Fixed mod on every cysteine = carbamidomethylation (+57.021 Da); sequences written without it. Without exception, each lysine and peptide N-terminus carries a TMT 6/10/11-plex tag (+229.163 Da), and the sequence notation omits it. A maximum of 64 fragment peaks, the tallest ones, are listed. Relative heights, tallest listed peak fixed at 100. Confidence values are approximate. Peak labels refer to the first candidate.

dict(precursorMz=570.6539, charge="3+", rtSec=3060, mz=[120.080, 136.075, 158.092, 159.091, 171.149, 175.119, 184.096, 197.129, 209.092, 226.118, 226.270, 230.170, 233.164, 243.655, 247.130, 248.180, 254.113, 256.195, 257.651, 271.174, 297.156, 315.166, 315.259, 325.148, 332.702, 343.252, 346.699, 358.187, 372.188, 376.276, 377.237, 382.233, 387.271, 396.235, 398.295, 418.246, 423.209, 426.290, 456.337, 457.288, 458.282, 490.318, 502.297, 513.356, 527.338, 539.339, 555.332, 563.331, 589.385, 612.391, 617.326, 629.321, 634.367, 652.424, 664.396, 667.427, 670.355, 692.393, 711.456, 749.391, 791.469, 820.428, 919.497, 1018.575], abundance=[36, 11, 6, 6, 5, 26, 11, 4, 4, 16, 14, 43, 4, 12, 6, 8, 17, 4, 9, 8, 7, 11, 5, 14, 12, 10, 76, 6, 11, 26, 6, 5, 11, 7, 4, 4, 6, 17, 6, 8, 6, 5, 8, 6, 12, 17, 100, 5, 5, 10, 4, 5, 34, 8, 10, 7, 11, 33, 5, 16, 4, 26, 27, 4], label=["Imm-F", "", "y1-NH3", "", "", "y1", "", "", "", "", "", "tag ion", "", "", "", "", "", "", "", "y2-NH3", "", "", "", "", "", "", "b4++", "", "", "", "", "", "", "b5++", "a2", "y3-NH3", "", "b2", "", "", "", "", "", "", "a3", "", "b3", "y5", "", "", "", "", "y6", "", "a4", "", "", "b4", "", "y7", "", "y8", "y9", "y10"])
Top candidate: PVEHVVADAGAFLR, 0.99
PTMs: only the fixed ones; Elemental formula: C75[13C]4H125N20[15N]O21; Theoretical neutral mass: 1708.9463 Da; Error: -3.8 ppm; Share of listed intensity explained: 57%; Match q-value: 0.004; From protein: RNA-binding protein NOB1 (NOB1, Q9ULX3); Organism: Homo sapiens; Measured neutral mass: 1708.940 Da; Order taken from the database: P1-V2, G10-L13

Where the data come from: Origin (species): Homo sapiens. Proteins were subjected to digestion with trypsin. For these measurements the instrument was Orbitrap Fusion and fragmentation was done by HCD.